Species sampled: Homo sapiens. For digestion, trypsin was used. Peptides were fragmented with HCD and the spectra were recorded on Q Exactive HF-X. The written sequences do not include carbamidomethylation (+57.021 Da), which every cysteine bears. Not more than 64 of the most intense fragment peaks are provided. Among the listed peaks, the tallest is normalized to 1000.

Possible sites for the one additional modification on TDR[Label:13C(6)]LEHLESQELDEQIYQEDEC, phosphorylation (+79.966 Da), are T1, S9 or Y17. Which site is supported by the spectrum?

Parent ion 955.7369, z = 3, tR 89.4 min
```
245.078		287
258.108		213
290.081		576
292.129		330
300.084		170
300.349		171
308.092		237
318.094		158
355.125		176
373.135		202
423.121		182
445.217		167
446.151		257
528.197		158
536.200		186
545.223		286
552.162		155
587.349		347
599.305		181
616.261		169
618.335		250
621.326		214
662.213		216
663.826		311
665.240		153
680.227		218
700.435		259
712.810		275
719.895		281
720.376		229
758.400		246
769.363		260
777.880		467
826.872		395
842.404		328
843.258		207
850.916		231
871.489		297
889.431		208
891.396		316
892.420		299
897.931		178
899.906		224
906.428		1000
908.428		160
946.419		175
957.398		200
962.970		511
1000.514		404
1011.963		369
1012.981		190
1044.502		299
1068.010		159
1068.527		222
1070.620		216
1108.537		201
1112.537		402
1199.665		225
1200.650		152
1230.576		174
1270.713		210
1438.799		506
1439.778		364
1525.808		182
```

The peptide is TDR[Label:13C(6)]LEHLES[Phospho]QELDEQIYQEDEC; the site is S9. b6 at 758.400, b7 at 871.489 and b8 at 1000.514 can be explained by S9 but not by T1. The signal assigned to b13^2 at 826.872, b14^2 at 891.396 and b16^2 at 1011.963 is compatible with S9 and not with Y17.

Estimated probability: 99%
Assigned peaks:
y2 308.092
y3 423.121
y4 552.162
y5 680.227
b5 621.326
b6 758.400
b7 871.489
b8 1000.514
b11^2 712.810
b12^2 769.363
b13^2 826.872
b14^2 891.396
b16^2 1011.963
y2-H2O 290.081
y5-H2O 662.213
b10-H3PO4^2 599.305
b11-H3PO4^2 663.826
b12-H3PO4^2 720.376
b13-H3PO4^2 777.880
b14-H3PO4^2 842.404
b15-H3PO4^2 906.428
b15-H2O^2 946.419
b16-H3PO4^2 962.970
b17-H3PO4^2 1044.502
b18-H3PO4^2 1108.537
b20-H3PO4^2 1230.576
internal-DE 245.078
internal-QE 258.108
internal-YQ 292.129
internal-DEQ-H2O 355.125
internal-DEQ 373.135
internal-YQED 536.200